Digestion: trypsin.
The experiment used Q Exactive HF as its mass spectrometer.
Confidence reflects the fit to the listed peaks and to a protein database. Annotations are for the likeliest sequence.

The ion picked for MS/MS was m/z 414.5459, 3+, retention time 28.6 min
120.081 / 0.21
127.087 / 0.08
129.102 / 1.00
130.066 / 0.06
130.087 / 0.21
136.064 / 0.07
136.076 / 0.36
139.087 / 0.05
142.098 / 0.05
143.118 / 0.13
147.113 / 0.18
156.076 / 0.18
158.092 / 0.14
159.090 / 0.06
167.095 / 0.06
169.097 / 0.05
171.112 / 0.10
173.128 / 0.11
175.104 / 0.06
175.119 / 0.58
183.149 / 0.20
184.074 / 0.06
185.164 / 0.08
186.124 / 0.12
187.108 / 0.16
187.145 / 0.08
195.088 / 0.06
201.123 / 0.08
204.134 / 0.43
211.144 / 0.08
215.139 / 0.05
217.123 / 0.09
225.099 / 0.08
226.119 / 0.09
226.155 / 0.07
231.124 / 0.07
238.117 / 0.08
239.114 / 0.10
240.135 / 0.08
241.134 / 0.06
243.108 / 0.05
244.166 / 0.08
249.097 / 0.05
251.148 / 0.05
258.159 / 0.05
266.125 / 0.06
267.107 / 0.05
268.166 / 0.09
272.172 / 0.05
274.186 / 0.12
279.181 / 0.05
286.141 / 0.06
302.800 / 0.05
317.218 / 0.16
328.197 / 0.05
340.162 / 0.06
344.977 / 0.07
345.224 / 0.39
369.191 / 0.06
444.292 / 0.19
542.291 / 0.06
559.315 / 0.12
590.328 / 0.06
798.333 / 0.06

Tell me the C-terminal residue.
Arginine (R)

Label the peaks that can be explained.
| m/z | ion |
|---|---|
| 175.119 | y1+ +R |
| 274.186 | y2+ +V |
| 345.224 | y3+ +A |
| 444.292 | y4+ +V |
| 559.315 | y5+ +D |
| 340.162 | b3+ +TTH |
| 798.333 | b8+ |
| 158.092 | y1-NH3+ |
| 328.197 | y3-NH3+ |
| 542.291 | y5-NH3+ |
| 175.104 | a2+ |
| 286.141 | ADV internal |

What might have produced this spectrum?
TTHQSGADVAVR (very strong)